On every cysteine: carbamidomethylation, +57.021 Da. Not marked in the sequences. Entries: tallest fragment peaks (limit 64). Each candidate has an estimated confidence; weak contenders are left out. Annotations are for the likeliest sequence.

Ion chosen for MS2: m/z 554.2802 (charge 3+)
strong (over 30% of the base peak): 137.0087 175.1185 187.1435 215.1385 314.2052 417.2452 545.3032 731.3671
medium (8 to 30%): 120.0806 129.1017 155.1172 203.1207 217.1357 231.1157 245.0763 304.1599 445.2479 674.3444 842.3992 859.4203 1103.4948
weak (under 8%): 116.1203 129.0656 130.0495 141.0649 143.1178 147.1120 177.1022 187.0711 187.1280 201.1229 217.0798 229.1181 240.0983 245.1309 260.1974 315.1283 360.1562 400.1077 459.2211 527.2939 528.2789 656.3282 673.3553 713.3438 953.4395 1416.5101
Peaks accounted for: 175.1185 (y_1 +R), 304.1599 (y_2 +E), 417.2452 (y_3 +L), 545.3032 (y_4 +Q), 674.3444 (y_5 +E), 731.3671 (y_6 +G), 859.4203 (y_7 +Q), 1103.4948 (y_9 +DE), 215.1385 (b_2 +TL), 314.2052 (b_3 +V), 445.2479 (b_4 +M), 673.3553 (b_6 +LD), 527.2939 (y_4-H2O), 528.2789 (y_4-NH3), 656.3282 (y_5-H2O), 842.3992 (y_7-NH3), 187.1435 (a_2), 187.0711 (int. GE), 201.1229 (int. LD-CO), 203.1207 (int. VM-CO), 217.0798 (int. DE-CO), 217.1357 (int. ML-CO), 229.1181 (int. LD), 231.1157 (int. VM), 245.0763 (int. DE), 245.1309 (int. ML), 315.1283 (int. EQG), 360.1562 (int. MLD)
Leading candidate: TLVMLDEQGEQLER
Estimated confidence: firm, 99%
Mods: none; Calculated mass: 1659.8138 Da; Bonds covered: 12 of 13; Measured neutral mass: 1659.819 Da

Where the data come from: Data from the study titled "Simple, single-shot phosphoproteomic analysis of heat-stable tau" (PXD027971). Species listed for the study: Macaca mulatta and Rattus norvegicus. The peptides result from digestion with trypsin. Instrument for these spectra: Q Exactive.